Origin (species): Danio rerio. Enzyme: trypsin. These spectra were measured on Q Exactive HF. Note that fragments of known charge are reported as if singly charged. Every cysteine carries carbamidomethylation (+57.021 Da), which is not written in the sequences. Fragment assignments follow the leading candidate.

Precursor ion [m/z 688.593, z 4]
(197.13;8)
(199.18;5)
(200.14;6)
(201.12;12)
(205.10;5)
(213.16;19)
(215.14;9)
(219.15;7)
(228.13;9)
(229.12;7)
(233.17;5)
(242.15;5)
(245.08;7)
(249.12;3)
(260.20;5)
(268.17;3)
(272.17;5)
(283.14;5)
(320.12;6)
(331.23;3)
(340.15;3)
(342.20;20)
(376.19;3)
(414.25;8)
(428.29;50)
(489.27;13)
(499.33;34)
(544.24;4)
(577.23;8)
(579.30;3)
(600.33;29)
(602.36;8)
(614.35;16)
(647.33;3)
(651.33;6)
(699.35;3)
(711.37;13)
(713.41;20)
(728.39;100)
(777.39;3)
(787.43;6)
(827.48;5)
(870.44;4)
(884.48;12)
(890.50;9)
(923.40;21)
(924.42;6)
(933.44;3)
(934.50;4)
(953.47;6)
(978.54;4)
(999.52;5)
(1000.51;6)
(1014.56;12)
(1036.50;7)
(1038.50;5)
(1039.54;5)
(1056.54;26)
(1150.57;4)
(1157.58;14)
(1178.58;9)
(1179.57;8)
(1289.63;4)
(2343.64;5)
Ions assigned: y2 (260.20), y3 (331.23), y4 (428.29), y5 (499.33), y6 (614.35), y7 (728.39), y8 (827.48), y9 (884.48), y10 (999.52), y11 (1056.54), y12 (1157.58), y12++ (579.30), b2 (213.16), b3 (342.20), b4 (489.27), b5 (602.36), b7 (787.43), b8 (934.50), b10 (1178.58), y7-NH3 (711.37), a10 (1150.57), IT-H2O internal (197.13), VE-CO internal (201.12), IT internal (215.14), VE internal (229.12), LQ internal (242.15), DE internal (245.08), GFD internal (320.12)
Rank 1: IVEFLQGFDEITAMTGDGVNDAPALK [confident]
Modifications: none; Elemental formula: C122H191N29O41S; Share of listed intensity explained: 63%; Cleavages seen: 18 of 25; Precursor neutral mass: 2750.343 Da; Order taken from the database: I1-V2, Q6-G7, D9-E10, I11-M14, L25-K26